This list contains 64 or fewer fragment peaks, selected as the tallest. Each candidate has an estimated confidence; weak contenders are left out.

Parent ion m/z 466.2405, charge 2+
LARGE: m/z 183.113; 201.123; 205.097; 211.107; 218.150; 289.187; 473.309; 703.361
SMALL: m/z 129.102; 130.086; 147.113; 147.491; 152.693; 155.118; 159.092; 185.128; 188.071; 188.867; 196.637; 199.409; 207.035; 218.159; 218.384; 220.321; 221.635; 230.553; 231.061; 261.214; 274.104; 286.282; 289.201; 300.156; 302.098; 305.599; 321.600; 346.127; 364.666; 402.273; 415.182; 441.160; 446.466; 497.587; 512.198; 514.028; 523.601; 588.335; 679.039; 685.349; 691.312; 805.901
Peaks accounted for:
147.11 → y1
218.15 → y2
289.19 → y3
402.27 → y4
473.31 → y5
588.34 → y6
703.36 → y7
129.10 → y1-H2O
130.09 → y1-NH3
685.35 → y7-H2O
211.11 → b2-H2O
441.16 → b4-H2O
512.20 → b5-H2O
201.12 → a2
185.13 → int. AL
231.06 → int. DD
300.16 → int. DAL
302.10 → int. DDA
415.18 → int. DDAL
Suggested sequence: EVDDALAAK (confidence 99%)
Modifications: none; Formula: C39H66N10O16; Theoretical neutral mass: 930.4658 Da; Share of listed intensity explained: 61%; Cleavages seen: 7 of 8; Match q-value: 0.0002; Order not shown by the fragments: E1-V2

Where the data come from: Derived from Candidatus Thiodictyon syntrophicum str. Cad16. Sample conditions: strain: Cad16T; genome: GCA_002813775.1; material: cells from in situ dialysis bag culture; medium: autotrophic Pfennig's medium II; setting: Lake Cadagno chemocline, in situ. The proteins had been digested by trypsin. Instrument: Q Exactive; fragmentation: HCD.